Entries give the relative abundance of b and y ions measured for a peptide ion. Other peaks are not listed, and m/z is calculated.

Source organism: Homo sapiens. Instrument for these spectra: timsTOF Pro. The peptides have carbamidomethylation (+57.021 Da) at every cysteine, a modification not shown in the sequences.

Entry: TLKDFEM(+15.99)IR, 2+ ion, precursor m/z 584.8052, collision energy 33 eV
mz=288.203 int=83 y2
mz=435.238 int=62 y3
mz=458.261 int=29 b4
mz=564.281 int=100 y4
mz=605.329 int=46 b5
mz=711.349 int=56 y5
mz=734.372 int=68 b6
mz=826.376 int=56 y6
mz=881.407 int=39 b7
mz=954.471 int=48 y7

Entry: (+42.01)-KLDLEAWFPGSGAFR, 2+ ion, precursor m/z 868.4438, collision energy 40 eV
mz=284.197 int=34 b2
mz=399.224 int=32 b3
mz=450.246 int=25 y4
mz=512.308 int=19 b4
mz=594.299 int=28 y6
mz=641.350 int=41 b5
mz=691.352 int=100 y7
mz=712.388 int=38 b6
mz=838.421 int=34 y8
mz=898.467 int=26 b7
mz=1024.500 int=10 y9
mz=1045.535 int=25 b8
mz=1095.537 int=30 y10
mz=1142.588 int=18 b9
mz=1224.580 int=23 y11
mz=1337.664 int=20 y12
mz=1452.691 int=20 y13

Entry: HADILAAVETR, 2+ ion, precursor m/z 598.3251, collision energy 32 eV
mz=276.167 int=31 y2
mz=324.130 int=31 b3
mz=437.214 int=48 b4
mz=504.278 int=15 y4
mz=550.298 int=34 b5
mz=575.315 int=39 y5
mz=621.336 int=14 b6
mz=646.352 int=100 y6
mz=692.373 int=39 b7
mz=759.436 int=19 y7
mz=872.520 int=33 y8
mz=920.484 int=43 b9
mz=987.547 int=44 y9
mz=1058.584 int=51 y10

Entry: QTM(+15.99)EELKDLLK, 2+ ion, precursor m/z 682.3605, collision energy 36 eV
mz=260.197 int=90 y2
mz=373.281 int=44 y3
mz=377.149 int=22 b3
mz=488.308 int=100 y4
mz=506.192 int=44 b4
mz=616.403 int=90 y5
mz=635.234 int=71 b5
mz=729.487 int=46 y6
mz=748.318 int=35 b6
mz=858.529 int=55 y7
mz=876.413 int=39 b7
mz=987.572 int=18 y8
mz=991.440 int=30 b8
mz=1134.608 int=20 y9
mz=1235.655 int=31 y10

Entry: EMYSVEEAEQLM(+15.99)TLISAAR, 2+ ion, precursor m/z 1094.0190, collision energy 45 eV
mz=404.225 int=68 y4
mz=517.309 int=100 y5
mz=630.393 int=59 y6
mz=878.476 int=39 y8
mz=939.376 int=17 b8
mz=991.560 int=42 y9
mz=1309.562 int=36 b11
mz=1319.699 int=61 y12

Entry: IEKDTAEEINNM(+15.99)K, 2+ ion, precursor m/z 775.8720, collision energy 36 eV
mz=243.134 int=43 b2
mz=294.148 int=57 y2
mz=371.229 int=67 b3
mz=408.191 int=39 y3
mz=486.256 int=44 b4
mz=522.234 int=100 y4
mz=587.304 int=73 b5
mz=635.318 int=56 y5
mz=658.341 int=50 b6
mz=764.361 int=54 y6
mz=787.383 int=36 b7
mz=893.403 int=38 y7
mz=916.426 int=20 b8
mz=964.440 int=19 y8
mz=1029.510 int=41 b9
mz=1065.488 int=43 y9
mz=1180.515 int=39 y10
mz=1308.610 int=34 y11

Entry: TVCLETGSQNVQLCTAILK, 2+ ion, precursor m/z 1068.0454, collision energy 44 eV
mz=260.197 int=73 y2
mz=361.154 int=90 b3
mz=373.281 int=68 y3
mz=444.318 int=88 y4
mz=474.238 int=98 b4
mz=545.366 int=58 y5
mz=603.281 int=100 b5
mz=704.328 int=90 b6
mz=705.396 int=54 y6
mz=761.350 int=65 b7
mz=818.480 int=52 y7
mz=848.382 int=12 b8
mz=946.539 int=52 y8
mz=976.440 int=14 b9
mz=1045.607 int=76 y9
mz=1090.483 int=86 b10
mz=1159.650 int=31 y10
mz=1189.552 int=27 b11
mz=1287.709 int=11 y11
mz=1317.610 int=45 b12
mz=1374.741 int=30 y12
mz=1430.694 int=11 b13
mz=1431.762 int=41 y13
mz=1532.810 int=23 y14

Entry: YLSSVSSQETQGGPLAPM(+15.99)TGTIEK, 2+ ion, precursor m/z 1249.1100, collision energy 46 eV
mz=276.155 int=17 y2
mz=277.155 int=43 b2
mz=389.239 int=28 y3
mz=490.287 int=20 y4
mz=547.309 int=59 y5
mz=550.287 int=45 b5
mz=637.319 int=8 b6
mz=648.356 int=33 y6
mz=795.392 int=8 y7
mz=852.410 int=8 b8
mz=892.444 int=100 y8
mz=963.482 int=57 y9
mz=981.452 int=38 b9
mz=1076.566 int=21 y10
mz=1173.618 int=17 y11
mz=1210.559 int=51 b11
mz=1230.640 int=33 y12
mz=1267.580 int=36 b12
mz=1287.661 int=33 y13
mz=1324.602 int=18 b13
mz=1516.768 int=20 y15
mz=1605.776 int=27 b16
mz=1645.810 int=19 y16